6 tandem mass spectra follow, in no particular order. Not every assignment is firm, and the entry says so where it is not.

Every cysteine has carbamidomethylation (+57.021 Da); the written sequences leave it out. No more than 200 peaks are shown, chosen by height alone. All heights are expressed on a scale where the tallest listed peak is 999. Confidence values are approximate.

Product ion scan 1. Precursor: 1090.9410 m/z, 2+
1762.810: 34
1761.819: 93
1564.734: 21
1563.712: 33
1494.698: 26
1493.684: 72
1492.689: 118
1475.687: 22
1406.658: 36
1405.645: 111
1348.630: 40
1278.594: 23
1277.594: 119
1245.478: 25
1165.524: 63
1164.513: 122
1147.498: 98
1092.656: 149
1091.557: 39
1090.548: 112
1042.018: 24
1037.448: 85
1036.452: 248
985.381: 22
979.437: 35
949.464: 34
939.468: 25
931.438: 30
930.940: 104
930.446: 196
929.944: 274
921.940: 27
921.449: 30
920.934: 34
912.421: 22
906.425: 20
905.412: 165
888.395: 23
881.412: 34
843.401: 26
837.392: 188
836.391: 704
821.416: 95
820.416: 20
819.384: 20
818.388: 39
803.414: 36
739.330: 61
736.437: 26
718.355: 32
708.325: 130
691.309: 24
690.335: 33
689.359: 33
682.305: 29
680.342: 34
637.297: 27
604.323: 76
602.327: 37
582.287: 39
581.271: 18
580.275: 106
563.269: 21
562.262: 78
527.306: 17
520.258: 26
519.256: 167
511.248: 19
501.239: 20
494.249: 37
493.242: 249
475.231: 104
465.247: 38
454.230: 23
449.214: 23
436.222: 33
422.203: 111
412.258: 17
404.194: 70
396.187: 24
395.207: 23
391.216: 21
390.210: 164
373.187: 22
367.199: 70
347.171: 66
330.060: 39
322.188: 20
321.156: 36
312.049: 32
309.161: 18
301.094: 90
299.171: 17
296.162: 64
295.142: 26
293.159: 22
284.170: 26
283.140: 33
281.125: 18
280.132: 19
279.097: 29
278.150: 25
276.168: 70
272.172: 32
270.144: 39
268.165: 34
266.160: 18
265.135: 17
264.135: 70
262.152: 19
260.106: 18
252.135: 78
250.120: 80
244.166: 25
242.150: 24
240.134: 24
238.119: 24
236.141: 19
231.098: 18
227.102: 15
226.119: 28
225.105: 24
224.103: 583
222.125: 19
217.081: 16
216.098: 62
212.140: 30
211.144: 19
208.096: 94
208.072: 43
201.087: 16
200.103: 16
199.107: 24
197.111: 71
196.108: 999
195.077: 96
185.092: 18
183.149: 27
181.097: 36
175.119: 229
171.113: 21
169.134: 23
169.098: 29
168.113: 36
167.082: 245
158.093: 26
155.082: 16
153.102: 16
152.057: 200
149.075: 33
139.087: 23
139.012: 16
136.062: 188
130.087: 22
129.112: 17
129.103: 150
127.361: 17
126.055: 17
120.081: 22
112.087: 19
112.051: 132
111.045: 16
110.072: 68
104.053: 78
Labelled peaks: y1 +R at 175.119, y2 +T at 276.168, y3 +N at 390.210, y4 +E at 519.256, y5 +Y at 682.305, y6 +G at 739.330, y7 +P at 836.391, y1-NH3 at 158.093, y3-NH3 at 373.187, y4-H2O at 501.239, y7-H2O at 818.388, y8-H3PO4 at 905.412, y8-H2O at 985.381, y9-H3PO4 at 1036.452, y10-H3PO4 at 1164.513, y10-NH3 at 1245.478, y11-H3PO4 at 1277.594, y12-H3PO4 at 1348.630, y13-H3PO4 at 1405.645, y14-H3PO4 at 1492.689, y15-H3PO4 at 1563.712, y17-H3PO4 at 1761.819, y17-H3PO4++ at 881.412, y18-H3PO4++ at 929.944, b3-H3PO4 at 224.103, b4-H3PO4 at 321.156, b5-H3PO4 at 422.203, b6-H3PO4 at 493.242, b7-H3PO4 at 580.275, b8-H3PO4 at 637.297, b9-H3PO4 at 708.325, b10-H3PO4 at 821.416, b11-H3PO4 at 949.464, int(PG) at 155.082, int(PT-CO) at 171.113, int(PT-H2O) at 181.097, int(PT) at 199.107, int(NT) at 216.098, int(LQ) at 242.150, int(PTA-H2O) at 252.135, int(QM) at 260.106, int(PTA) at 270.144, int(PPT-H2O) at 278.150, int(PPT) at 296.162, int(PPTA) at 367.199, int(PPTAS) at 454.230, int(PPTASG) at 511.248, imm. M at 104.053, imm. R-NH3 at 112.087, imm. R at 129.112, b3-H3PO4 isotope at 225.105, y3 isotope at 391.216, b6-H3PO4 isotope at 494.249, y4 isotope at 520.258, y7-H2O isotope at 819.384, y7 isotope at 837.392, y18-H3PO4++ isotope at 930.446, y18-H3PO4++ 2nd isotope at 930.940, y18-H3PO4++ 3rd isotope at 931.438, y9-H3PO4 isotope at 1037.448, y10-H3PO4 isotope at 1165.524, y11-H3PO4 isotope at 1278.594, y13-H3PO4 isotope at 1406.658, y14-H3PO4 isotope at 1493.684, y14-H3PO4 2nd isotope at 1494.698, y17-H3PO4 isotope at 1762.810
Assignment: GS[Phospho]PPTASGALQMS[Phospho]PGYENTR (prob. 0.99)
Elemental formula: C84H135N25O37P2S
Error: +1.3 ppm
Matched intensity: 53%

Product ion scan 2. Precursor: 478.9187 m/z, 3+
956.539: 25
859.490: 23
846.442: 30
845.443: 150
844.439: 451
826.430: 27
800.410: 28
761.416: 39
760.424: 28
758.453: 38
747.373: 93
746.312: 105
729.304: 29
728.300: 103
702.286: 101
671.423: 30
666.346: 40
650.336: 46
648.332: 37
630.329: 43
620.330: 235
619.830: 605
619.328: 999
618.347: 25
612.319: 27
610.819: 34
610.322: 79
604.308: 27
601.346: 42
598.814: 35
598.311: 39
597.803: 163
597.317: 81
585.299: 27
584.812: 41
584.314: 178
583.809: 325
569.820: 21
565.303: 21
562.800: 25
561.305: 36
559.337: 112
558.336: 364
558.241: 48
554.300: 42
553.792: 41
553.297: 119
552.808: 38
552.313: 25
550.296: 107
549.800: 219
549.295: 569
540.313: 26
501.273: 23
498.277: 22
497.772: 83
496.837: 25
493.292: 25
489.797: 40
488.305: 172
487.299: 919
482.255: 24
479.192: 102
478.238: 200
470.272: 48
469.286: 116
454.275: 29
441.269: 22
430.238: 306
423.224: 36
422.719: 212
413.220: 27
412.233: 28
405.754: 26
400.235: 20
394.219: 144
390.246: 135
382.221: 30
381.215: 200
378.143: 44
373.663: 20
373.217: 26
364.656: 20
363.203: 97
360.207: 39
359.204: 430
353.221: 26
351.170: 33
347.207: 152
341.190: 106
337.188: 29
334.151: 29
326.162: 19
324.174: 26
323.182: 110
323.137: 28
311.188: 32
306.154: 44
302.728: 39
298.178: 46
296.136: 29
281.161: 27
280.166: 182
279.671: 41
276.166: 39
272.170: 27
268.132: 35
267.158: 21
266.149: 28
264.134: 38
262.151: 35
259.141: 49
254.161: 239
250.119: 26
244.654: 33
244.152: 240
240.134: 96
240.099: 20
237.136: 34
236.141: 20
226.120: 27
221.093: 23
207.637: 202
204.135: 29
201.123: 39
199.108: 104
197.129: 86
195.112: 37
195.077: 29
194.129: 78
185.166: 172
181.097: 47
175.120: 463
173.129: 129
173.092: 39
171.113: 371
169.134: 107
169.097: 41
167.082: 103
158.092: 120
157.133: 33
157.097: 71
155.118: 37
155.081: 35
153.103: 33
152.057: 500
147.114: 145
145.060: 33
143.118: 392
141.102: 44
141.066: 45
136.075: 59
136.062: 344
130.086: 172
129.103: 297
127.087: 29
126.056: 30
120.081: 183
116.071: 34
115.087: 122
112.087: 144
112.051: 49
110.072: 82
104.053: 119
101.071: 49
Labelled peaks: y1 +K at 147.114, y3 +SR at 390.246, y4 +P at 487.299, y4++ at 244.152, y5 +A at 558.336, y5++ at 279.671, y6 +I at 671.423, y7 +S at 758.453, b3 +T[Phospho]PV at 378.143, y1-H2O at 129.103, y1-NH3 at 130.086, y3-NH3 at 373.217, y4-H2O at 469.286, y4-NH3 at 470.272, b2-H3PO4 at 181.097, b3-H3PO4 at 280.166, b4-H3PO4 at 381.215, b7-H3PO4 at 666.346, b7-H2O at 746.312, int(PVT) at 298.178, int(APSR) at 412.233, imm. R-NH3 at 112.087, y4++ isotope at 244.654, b4-H3PO4 isotope at 382.221, y4 isotope at 488.305, y5 isotope at 559.337
Assignment: T[Phospho]PVTPTSIAPSRK (prob. 0.75) / TPVT[Phospho]PTSIAPSRK (prob. 0.25)

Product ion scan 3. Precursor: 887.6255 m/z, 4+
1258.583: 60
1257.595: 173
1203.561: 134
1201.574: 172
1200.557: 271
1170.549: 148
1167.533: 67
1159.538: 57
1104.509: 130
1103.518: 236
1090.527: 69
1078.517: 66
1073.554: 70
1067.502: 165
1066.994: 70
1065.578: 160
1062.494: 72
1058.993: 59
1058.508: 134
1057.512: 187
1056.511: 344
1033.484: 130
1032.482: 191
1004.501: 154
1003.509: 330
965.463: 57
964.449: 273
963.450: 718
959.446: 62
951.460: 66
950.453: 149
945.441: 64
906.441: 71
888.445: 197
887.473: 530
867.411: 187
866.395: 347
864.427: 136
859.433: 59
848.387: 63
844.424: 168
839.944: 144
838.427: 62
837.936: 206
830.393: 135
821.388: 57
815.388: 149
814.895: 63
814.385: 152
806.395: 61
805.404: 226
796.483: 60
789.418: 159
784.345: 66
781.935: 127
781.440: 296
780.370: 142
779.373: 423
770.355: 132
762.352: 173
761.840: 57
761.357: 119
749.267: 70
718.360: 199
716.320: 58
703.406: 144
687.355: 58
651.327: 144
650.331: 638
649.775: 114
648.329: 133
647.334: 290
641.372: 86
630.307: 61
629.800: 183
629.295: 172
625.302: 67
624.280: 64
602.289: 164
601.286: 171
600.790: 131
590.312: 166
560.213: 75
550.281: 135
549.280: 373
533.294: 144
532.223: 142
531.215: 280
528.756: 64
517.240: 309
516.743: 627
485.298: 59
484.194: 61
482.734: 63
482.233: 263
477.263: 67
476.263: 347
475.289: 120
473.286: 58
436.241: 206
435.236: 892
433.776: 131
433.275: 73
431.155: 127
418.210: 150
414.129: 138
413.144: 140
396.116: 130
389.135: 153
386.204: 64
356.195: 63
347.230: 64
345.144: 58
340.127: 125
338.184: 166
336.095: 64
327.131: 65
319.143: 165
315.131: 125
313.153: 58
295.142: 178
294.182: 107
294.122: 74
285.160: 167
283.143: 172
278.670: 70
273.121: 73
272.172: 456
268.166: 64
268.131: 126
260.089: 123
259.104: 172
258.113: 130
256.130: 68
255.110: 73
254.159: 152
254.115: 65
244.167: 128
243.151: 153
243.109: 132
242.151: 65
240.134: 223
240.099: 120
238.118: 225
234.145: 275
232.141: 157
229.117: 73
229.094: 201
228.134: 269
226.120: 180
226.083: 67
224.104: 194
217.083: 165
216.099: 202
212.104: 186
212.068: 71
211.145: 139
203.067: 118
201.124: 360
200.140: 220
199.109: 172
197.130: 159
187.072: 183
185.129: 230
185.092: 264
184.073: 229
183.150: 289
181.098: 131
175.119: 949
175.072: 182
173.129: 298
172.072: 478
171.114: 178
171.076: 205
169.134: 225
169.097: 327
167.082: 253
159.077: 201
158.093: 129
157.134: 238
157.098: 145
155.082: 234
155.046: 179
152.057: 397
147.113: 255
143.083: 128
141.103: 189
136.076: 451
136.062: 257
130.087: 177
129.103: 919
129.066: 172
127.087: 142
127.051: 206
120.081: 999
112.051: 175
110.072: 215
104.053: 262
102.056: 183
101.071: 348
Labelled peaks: y1 +R at 175.119, y2 +Y at 338.184, y3 +P at 435.236, y4 +N at 549.280, y5 +T at 650.331, y6 +E at 779.373, y7 +S at 866.395, y8 +P at 963.450, y8++ at 482.233, y11++ +PAS[Phospho] at 649.775, b2 +GN at 172.072, b3 +S at 259.104, b5 +GD at 431.155, y1-NH3 at 158.093, y3-NH3 at 418.210, y6-H2O at 761.357, y6-NH3 at 762.352, y7-H2O at 848.387, y8-H2O at 945.441, y9-H3PO4 at 1032.482, y9-H3PO4++ at 516.743, y10-H3PO4 at 1103.518, y11-H3PO4 at 1200.557, y11-H3PO4++ at 600.790, y12-H3PO4 at 1257.595, y12-H3PO4++ at 629.295, b2-NH3 at 155.046, b5-H2O at 413.144, b5-NH3 at 414.129, b6-H2O at 560.213, b8-NH3 at 749.267, int(GPA) at 226.120, int(GNG) at 229.094, int(SGD) at 260.089, int(TNP-H2O) at 295.142, int(TNP) at 313.153, int(EQG) at 315.131, int(QSE-H2O) at 327.131, int(PAS[Phospho]) at 336.095, int(QSE) at 345.144, int(SALN) at 386.204, imm. Q at 101.071, imm. E at 102.056, imm. M at 104.053, imm. F at 120.081, imm. Y at 136.076, y3 isotope at 436.241, y8++ isotope at 482.734, y9-H3PO4++ isotope at 517.240, y4 isotope at 550.281, y11-H3PO4++ isotope at 601.286, y12-H3PO4++ isotope at 629.800, y12-H3PO4++ 2nd isotope at 630.307, y6 isotope at 780.370, y8 isotope at 964.449, y9-H3PO4 isotope at 1033.484
Assignment: GNSGDFGMSALNLGNNQSEQGNGPAS[Phospho]PSETNPYR (prob. 0.90)
Elemental formula: C141H216N45O59PS
Error: -0.4 ppm
Matched intensity: 37%
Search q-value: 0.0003

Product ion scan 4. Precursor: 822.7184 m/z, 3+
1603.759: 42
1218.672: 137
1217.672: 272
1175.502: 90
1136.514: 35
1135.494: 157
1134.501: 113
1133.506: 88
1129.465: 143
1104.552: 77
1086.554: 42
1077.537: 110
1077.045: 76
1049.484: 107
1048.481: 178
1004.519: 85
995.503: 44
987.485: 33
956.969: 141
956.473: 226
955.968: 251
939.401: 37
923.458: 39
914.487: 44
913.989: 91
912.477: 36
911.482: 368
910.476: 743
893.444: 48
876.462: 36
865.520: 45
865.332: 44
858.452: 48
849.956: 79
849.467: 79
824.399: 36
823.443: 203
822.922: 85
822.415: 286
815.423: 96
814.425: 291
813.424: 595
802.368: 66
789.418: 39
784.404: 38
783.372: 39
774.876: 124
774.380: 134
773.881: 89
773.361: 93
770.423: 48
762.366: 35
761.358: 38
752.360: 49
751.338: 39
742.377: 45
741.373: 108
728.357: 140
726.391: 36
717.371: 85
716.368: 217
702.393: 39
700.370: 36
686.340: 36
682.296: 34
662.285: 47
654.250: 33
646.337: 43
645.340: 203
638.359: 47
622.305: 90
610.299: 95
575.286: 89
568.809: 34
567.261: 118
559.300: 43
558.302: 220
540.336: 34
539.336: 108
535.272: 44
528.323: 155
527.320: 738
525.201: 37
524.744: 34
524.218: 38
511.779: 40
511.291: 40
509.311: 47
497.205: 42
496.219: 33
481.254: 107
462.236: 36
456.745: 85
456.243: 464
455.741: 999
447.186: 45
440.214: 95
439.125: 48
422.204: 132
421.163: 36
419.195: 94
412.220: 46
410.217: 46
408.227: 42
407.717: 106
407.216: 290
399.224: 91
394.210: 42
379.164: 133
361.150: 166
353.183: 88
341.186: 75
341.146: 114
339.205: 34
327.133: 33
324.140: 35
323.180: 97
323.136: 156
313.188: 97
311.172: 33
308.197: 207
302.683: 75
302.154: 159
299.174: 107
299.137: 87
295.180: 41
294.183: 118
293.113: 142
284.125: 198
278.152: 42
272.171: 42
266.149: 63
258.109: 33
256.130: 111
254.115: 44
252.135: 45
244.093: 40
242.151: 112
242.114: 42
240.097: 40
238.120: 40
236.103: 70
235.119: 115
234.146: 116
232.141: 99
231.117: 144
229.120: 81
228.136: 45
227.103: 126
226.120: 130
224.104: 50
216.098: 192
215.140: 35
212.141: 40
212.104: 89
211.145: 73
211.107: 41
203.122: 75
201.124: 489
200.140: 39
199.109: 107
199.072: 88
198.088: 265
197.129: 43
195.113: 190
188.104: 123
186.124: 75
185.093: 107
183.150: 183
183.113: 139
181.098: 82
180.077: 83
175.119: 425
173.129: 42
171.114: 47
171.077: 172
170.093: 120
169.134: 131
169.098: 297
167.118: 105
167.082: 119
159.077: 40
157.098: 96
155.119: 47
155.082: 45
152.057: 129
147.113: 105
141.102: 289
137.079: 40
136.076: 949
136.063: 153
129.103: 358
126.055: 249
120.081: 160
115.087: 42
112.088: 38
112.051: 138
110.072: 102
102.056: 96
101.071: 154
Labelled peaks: y1 +R at 175.119, y5 at 558.302, y6 +S at 645.340, y7 +A at 716.368, y8 +P at 813.424, y8++ at 407.216, y9 +P at 910.476, y9++ at 455.741, y12 +PPL at 1217.672, b2 +QS at 216.098, b3 +Y at 379.164, y9-NH3 at 893.444, y15-H3PO4++ at 770.423, y17-H3PO4++ at 849.467, y18-H3PO4++ at 913.989, y19-H3PO4++ at 995.503, y20-H3PO4++ at 1077.045, b2-H2O at 198.088, b2-NH3 at 199.072, b3-H2O at 361.150, b4-H2O at 524.218, b4-NH3 at 525.201, b5-NH3 at 654.250, a1 at 101.071, a2 at 188.104, int(ASP-H2O) at 238.120, int(ASP) at 256.130, int(PPA) at 266.149, int(PPL) at 308.197, int(PPAS) at 353.183, int(PRS[Phospho]) at 421.163, int(PASPS) at 440.214, imm. E at 102.056, imm. R-NH3 at 112.088, imm. Y at 136.076, imm. Y isotope at 137.079, y8++ isotope at 407.717, y9++ isotope at 456.243, y9++ 2nd isotope at 456.745, y5 isotope at 559.300, y7 isotope at 717.371, y8 isotope at 814.425, y8 2nd isotope at 815.423, y9 isotope at 911.482, y18-H3PO4++ isotope at 914.487, y12 isotope at 1218.672
Assignment: QSYYEASPRS[Phospho]PPLPPASPSAQR (prob. 0.75) / QSYYEAS[Phospho]PRSPPLPPASPSAQR (prob. 0.25)

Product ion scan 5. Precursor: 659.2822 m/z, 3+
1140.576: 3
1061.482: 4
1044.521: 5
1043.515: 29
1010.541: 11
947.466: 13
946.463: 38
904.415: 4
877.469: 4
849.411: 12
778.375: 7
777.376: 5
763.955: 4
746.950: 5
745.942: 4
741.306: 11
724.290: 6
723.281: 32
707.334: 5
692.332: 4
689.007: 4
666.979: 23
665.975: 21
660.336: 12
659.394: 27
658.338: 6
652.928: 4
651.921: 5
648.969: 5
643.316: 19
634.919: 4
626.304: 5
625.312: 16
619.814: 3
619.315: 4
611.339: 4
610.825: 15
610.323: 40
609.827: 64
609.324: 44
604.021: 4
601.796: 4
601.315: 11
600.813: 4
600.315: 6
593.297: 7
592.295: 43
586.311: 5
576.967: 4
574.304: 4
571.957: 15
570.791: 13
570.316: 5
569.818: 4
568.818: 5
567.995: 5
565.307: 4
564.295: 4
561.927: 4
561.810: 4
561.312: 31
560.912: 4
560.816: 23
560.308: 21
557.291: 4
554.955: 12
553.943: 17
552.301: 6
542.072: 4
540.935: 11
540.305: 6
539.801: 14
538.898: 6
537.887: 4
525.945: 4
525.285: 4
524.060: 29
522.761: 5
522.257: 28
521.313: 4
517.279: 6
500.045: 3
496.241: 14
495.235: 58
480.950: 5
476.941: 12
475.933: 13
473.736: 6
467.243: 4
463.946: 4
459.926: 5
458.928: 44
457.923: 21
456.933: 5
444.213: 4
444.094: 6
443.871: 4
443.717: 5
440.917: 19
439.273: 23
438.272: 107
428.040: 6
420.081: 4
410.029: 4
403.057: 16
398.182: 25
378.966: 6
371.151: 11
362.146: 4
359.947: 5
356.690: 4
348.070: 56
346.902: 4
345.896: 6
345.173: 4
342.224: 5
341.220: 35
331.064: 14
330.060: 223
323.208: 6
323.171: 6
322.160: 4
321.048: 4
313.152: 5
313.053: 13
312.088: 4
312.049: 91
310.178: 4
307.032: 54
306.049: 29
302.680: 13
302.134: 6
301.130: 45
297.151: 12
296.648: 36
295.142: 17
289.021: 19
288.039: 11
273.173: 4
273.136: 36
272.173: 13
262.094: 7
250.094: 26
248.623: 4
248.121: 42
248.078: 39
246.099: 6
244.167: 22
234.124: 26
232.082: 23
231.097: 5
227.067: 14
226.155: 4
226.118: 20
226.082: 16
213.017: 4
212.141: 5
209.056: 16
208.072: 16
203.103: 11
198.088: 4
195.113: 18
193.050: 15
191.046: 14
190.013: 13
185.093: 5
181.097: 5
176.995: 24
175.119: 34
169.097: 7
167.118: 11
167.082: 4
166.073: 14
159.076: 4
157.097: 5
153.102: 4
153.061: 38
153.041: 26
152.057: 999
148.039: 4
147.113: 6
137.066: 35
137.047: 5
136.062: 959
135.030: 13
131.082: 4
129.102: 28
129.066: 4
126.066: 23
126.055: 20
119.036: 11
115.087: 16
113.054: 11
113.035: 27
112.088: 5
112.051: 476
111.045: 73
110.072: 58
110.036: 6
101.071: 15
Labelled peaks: y1 +K at 147.113, y2 +P at 244.167, y3 +P at 341.220, y4 +P at 438.272, y14++ at 741.306, b2 +HY at 301.130, b3 +P at 398.182, b4 +P at 495.235, b4++ at 248.121, b5 +P at 592.295, b5++ at 296.648, b6++ +P at 345.173, y1-H2O at 129.102, y2-H2O at 226.155, y3-H2O at 323.208, y5-H3PO4 at 521.313, y11-H3PO4 at 1061.482, b8-H3PO4++ at 443.717, a2 at 273.136, a4 at 467.243, a5 at 564.295, imm. Q at 101.071, imm. H at 110.072, b4++ isotope at 248.623, b5++ isotope at 297.151, b2 isotope at 302.134, y3 isotope at 342.224, y4 isotope at 439.273, b4 isotope at 496.241, b5 isotope at 593.297
Assignment: HYPPPPQS[Phospho]AGSSAT[Phospho]PPPK (prob. 0.45) / HYPPPPQSAGS[Phospho]SAT[Phospho]PPPK (prob. 0.15) / HYPPPPQSAGSS[Phospho]AT[Phospho]PPPK (prob. 0.10) / HYPPPPQS[Phospho]AGS[Phospho]SATPPPK (prob. 0.10) / something unlisted (prob. 0.20)

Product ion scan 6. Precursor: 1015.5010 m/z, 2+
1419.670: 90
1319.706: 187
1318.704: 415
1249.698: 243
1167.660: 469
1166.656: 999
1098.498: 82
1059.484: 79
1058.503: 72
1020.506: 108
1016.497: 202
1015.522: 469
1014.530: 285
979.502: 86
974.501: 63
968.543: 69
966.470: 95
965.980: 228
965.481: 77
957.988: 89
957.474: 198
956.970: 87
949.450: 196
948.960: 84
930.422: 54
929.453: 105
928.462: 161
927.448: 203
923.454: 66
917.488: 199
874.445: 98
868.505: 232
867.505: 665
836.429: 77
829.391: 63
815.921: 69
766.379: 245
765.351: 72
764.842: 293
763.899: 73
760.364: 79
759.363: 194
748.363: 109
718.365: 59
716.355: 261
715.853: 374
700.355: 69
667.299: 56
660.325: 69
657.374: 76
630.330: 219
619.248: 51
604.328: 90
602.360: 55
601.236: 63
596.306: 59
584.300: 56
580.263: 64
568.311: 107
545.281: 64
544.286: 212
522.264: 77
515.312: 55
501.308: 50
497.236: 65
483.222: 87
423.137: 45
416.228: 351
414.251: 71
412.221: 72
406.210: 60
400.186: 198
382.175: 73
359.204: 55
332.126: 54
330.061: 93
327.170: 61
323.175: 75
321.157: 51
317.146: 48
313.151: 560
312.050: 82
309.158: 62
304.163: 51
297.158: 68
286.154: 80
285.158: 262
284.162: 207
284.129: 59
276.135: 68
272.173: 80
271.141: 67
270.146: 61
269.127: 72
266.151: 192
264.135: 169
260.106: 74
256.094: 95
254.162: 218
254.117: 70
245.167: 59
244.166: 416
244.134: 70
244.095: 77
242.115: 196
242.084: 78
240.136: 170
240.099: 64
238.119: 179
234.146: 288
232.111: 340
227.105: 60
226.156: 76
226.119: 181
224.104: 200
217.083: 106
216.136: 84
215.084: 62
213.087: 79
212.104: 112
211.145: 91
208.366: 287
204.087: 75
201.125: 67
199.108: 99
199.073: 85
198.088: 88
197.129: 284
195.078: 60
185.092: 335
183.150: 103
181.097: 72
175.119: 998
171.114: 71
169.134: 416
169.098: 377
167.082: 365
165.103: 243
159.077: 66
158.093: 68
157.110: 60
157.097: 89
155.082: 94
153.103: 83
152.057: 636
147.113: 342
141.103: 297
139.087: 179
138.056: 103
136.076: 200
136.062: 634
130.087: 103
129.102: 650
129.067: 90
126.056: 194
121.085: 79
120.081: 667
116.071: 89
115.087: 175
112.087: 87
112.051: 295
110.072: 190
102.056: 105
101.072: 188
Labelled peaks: y1 +R at 175.119, y3 +PS at 359.204, y4 +G at 416.228, y5 +Q at 544.286, y6 +L at 657.374, y8 +PL at 867.505, y9 +T at 968.543, y11 +PT at 1166.656, y19++ at 965.980, b2 +VP at 197.129, b3 +S at 284.162, b7 at 596.306, y1-H2O at 157.110, y1-NH3 at 158.093, y12-H3PO4 at 1249.698, y19-H2O++ at 956.970, y19-NH3++ at 957.474, b3-H2O at 266.151, b9-H3PO4 at 766.379, a2 at 169.134, a7 at 568.311, int(PSG-H2O) at 224.104, int(PSG) at 242.115, int(PSGA) at 313.151, int(PSGAS) at 400.186, int(PSPSGA) at 497.236, imm. Q at 101.072, imm. R-NH3 at 112.087, y8 isotope at 868.505, y11 isotope at 1167.660
Assignment: VPSPSGAST[Phospho]PTTPLLQGPSR (prob. 0.85) / VPSPSGAS[Phospho]TPTTPLLQGPSR (prob. 0.10)
Elemental formula: C84H141N24O32P
Error: -0.3 ppm
Matched intensity: 30%

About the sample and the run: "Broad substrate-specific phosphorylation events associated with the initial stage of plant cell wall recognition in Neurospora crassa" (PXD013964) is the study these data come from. Material from Neurospora crassa was analysed. The proteins were cleaved with trypsin. Acquisition instrument: Q Exactive.